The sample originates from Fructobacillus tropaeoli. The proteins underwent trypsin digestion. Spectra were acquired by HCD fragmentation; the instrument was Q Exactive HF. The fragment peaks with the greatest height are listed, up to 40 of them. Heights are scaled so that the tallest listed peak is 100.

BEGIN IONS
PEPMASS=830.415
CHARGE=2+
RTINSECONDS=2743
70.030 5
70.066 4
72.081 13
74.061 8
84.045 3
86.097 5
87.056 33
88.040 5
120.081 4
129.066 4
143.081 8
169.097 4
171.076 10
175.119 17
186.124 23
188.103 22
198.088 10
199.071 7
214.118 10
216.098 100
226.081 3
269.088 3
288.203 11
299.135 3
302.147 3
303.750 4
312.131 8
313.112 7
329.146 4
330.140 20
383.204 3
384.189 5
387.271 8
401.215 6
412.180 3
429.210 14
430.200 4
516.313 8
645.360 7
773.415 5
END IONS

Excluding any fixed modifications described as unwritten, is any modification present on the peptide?
Nope.

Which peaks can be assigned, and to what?
175.12 -> y1; 288.20 -> y2; 387.27 -> y3; 516.31 -> y4; 645.36 -> y5; 773.42 -> y6; 216.10 -> b2; 330.14 -> b3; 429.21 -> b4; 198.09 -> b2-H2O; 199.07 -> b2-NH3; 312.13 -> b3-H2O; 313.11 -> b3-NH3; 412.18 -> b4-NH3; 87.06 -> a1; 188.10 -> a2; 302.15 -> a3; 401.22 -> a4; 186.12 -> int(NV-CO); 214.12 -> int(NV); 329.15 -> int(NVD); 72.08 -> imm(V); 74.06 -> imm(T); 84.05 -> imm(E-H2O); 86.10 -> imm(L/I); 88.04 -> imm(D)

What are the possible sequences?
  NTNVDTELQEEVIR	almost certain

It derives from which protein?
DUF4044 domain-containing protein (FTRO_0012720, A0A3F3GX14), residues 22 to 35.

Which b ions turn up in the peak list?
b2, b3 and b4.

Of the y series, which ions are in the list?
y1, y2, y3, y4, y5 and y6.

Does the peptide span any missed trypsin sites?
Zero missed sites.